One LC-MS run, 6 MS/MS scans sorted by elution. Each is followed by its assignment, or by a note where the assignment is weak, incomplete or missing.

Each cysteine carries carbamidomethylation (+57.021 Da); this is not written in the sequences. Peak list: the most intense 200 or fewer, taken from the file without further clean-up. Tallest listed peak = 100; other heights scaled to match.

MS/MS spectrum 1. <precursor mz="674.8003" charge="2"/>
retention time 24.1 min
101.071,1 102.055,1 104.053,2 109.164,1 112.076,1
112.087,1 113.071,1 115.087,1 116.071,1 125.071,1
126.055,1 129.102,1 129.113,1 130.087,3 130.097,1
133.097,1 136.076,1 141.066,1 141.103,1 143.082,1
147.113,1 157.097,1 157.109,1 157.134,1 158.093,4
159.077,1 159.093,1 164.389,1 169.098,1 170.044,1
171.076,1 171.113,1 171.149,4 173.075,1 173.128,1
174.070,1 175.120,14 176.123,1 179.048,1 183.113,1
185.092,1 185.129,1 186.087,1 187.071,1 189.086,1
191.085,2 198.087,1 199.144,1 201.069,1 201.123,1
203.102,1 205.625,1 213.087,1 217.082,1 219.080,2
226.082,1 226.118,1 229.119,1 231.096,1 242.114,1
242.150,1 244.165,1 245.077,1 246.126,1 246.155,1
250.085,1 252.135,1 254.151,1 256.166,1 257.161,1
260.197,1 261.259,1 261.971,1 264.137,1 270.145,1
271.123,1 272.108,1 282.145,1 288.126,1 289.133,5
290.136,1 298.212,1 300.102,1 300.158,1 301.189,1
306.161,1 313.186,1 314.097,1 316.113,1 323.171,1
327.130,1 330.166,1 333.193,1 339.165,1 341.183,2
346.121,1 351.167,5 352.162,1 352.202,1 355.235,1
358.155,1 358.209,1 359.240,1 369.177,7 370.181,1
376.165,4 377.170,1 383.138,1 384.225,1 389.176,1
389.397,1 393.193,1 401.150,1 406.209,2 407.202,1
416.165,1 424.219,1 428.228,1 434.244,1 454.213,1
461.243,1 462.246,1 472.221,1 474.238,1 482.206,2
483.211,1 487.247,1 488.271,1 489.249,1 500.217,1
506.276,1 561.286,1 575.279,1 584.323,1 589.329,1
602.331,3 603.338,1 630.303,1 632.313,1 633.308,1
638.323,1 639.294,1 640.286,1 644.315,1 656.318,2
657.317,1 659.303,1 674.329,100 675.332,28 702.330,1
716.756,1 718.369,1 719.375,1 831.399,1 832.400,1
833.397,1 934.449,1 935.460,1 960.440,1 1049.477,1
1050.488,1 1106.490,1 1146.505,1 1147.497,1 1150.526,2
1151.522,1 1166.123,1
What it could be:
  TTGEENDPATWK	probable, 90%
Elemental formula: C57H85N15O23
Stretches of unproven order: G3-E4, N6-D7, P8-A9
Fragment ions: y1 +K (147.11) | y2 +W (333.19) | y3 +T (434.24) | y5 +PA (602.33) | y7 +ND (831.40) | y8 +E (960.44) | y10 +GE (1146.51) | b2 +TT (203.10) | y1-H2O (129.10) | y1-NH3 (130.09) | y5-H2O (584.32) | y7-H2O^2 (407.20) | b2-H2O (185.09) | b3-H2O (242.11) | immonium E (102.06) | immonium W (159.09) | y5 iso1 (603.34) | y7 iso1 (832.40)

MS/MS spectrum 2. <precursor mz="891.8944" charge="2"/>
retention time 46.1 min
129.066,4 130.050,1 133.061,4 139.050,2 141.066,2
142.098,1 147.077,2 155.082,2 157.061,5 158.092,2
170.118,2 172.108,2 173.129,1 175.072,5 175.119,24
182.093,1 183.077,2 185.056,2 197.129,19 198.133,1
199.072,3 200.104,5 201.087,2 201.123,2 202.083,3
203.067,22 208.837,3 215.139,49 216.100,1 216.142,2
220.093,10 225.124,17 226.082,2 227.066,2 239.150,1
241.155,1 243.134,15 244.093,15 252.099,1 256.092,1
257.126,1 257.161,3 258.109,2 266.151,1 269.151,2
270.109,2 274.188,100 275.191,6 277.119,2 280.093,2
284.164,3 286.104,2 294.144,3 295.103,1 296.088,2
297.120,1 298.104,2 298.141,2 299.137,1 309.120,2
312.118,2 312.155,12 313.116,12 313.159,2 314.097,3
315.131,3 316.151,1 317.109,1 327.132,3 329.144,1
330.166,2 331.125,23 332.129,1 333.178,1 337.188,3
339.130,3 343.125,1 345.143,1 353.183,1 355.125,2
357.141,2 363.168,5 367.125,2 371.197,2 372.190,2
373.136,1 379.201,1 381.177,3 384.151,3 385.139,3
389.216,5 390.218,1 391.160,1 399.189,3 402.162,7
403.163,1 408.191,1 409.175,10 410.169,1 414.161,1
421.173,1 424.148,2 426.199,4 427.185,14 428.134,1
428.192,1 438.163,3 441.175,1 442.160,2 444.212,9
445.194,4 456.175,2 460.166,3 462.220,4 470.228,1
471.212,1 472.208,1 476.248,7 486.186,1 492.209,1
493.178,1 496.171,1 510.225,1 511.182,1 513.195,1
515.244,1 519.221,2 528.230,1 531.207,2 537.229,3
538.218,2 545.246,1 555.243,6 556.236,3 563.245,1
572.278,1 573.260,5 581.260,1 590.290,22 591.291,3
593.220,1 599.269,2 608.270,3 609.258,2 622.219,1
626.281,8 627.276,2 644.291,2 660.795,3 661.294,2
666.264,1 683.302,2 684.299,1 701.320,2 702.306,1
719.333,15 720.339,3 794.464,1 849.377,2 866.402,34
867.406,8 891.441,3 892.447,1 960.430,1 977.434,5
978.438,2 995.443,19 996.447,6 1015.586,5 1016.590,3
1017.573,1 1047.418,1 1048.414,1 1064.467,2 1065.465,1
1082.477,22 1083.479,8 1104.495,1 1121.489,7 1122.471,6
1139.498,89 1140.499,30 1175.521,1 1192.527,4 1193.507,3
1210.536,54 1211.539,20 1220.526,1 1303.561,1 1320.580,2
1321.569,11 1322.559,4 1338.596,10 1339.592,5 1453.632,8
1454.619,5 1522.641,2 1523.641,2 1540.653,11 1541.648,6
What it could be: none found

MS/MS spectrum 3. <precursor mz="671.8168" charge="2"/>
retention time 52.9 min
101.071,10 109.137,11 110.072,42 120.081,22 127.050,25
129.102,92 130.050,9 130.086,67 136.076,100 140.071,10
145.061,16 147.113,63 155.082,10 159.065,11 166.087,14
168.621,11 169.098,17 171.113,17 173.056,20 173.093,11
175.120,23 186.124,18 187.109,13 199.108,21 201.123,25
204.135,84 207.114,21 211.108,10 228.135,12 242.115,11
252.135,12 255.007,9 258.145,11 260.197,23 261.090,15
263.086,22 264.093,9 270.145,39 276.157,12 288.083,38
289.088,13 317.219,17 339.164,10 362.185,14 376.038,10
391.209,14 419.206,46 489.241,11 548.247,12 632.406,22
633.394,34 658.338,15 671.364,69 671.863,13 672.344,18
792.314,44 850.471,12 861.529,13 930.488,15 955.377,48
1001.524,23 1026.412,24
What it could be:
  [Gln->pyro-Glu]-QLGHEEDYALGK	probable, 90%
Elemental formula: C59H87N15O21
Stretches of unproven order: Q1-H4, E6-D7
Fragment ions: y1 +K (147.11) | y2 +G (204.14) | y3 +L (317.22) | b4 (419.21) | b5 +E (548.25) | b7 +ED (792.31) | b8 +Y (955.38) | b9 +A (1026.41) | y1-H2O (129.10) | y1-NH3 (130.09) | y2-H2O (186.12) | y2-NH3 (187.11) | b2-H2O (207.11) | a4 (391.21) | int(LG) (171.11) | immonium Q (101.07) | immonium H (110.07) | immonium Y (136.08)

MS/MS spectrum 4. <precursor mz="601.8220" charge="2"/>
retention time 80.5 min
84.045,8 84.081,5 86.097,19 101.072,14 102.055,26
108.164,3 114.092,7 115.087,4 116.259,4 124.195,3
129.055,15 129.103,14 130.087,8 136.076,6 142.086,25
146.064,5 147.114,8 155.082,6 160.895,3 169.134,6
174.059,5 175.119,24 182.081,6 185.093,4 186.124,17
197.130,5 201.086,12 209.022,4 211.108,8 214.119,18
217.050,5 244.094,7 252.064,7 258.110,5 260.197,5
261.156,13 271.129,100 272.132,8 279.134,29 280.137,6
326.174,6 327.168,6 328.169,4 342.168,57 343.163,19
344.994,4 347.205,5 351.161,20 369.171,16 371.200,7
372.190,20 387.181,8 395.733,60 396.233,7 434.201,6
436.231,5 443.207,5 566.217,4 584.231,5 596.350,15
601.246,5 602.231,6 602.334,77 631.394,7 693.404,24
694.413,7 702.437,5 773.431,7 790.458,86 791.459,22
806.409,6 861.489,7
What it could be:
  [Acetyl]-VEAAPPGPGPLR	favoured, 80%
Fragment ions: y1 +R (175.12) | y6 (596.35) | y7 +P (693.40) | y7^2 (347.21) | y8 +P (790.46) | y8^2 (395.73) | y9 +A (861.49) | b1 +[Acetyl]-V (142.09) | b2 +E (271.13) | b3 +A (342.17) | y8-NH3 (773.43) | a1 (114.09) | int(PG) (155.08) | int(EA) (201.09) | immonium E-H2O (84.05) | immonium L/I (86.10) | immonium E (102.06) | b2 iso1 (272.13) | y8^2 iso1 (396.23) | y7 iso1 (694.41) | y8 iso1 (791.46)

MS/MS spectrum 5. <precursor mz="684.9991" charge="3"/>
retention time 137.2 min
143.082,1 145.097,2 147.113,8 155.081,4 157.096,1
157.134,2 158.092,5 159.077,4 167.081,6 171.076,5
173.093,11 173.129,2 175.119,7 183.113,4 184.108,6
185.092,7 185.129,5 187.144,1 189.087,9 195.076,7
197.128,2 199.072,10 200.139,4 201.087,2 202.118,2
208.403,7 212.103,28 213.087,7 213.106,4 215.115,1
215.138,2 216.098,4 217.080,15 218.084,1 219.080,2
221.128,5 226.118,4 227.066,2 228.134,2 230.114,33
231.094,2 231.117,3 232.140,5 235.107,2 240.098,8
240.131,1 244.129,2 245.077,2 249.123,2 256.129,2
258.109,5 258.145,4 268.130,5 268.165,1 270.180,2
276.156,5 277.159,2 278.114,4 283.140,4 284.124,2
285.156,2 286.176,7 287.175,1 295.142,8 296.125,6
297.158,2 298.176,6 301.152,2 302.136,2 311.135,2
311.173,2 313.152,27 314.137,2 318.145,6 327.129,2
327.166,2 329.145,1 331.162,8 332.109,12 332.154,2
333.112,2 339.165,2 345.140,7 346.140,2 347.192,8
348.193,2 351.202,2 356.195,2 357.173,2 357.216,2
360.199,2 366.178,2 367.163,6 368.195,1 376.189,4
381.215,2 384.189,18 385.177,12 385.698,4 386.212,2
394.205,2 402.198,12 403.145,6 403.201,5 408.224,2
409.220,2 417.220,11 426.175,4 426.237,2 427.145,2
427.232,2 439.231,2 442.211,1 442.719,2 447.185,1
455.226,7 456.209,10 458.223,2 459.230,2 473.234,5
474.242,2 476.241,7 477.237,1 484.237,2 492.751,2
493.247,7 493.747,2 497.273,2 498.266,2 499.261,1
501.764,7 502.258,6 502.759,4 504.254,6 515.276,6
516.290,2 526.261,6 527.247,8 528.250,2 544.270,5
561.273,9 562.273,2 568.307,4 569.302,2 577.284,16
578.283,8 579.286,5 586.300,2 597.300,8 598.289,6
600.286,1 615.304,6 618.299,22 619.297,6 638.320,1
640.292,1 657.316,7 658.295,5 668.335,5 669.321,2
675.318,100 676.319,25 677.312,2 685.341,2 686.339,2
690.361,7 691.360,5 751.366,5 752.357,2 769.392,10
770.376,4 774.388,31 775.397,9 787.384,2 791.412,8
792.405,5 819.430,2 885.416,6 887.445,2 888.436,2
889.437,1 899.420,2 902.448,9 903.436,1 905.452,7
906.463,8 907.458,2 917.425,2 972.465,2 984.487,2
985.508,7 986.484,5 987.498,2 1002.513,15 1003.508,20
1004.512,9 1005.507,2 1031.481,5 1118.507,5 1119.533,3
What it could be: not identified

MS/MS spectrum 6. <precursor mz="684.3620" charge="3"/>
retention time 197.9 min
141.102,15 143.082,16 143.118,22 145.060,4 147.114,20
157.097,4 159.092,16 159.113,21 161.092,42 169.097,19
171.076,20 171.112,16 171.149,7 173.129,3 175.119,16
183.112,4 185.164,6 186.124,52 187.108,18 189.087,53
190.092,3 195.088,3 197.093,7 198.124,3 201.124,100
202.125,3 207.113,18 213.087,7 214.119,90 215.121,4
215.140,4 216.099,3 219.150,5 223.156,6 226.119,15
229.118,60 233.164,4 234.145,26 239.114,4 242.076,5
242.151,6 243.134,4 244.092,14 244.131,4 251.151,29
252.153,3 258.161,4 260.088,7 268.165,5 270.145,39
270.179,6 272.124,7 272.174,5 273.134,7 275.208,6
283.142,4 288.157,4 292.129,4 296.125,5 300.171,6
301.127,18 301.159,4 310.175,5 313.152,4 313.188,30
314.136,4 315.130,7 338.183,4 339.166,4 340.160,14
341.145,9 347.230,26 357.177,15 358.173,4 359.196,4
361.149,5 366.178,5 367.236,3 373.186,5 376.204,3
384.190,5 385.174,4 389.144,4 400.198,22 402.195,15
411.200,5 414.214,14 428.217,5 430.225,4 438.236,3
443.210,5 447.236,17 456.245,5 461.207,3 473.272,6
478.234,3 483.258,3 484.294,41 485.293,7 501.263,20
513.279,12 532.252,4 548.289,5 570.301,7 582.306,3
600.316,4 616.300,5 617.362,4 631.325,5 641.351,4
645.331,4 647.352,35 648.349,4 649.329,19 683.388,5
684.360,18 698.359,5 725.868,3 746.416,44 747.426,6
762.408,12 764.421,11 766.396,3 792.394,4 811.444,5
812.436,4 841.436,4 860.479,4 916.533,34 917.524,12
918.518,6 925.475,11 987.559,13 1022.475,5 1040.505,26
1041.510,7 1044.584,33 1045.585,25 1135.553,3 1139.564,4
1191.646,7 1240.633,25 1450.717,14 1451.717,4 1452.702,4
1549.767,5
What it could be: unassigned

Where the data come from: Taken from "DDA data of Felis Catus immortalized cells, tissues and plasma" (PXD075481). The sample was taken from Felis catus. Sample conditions: material: brain tissue; health: healthy. Digest: trypsin. Mass spectrometer Q Exactive HF, fragmentation HCD.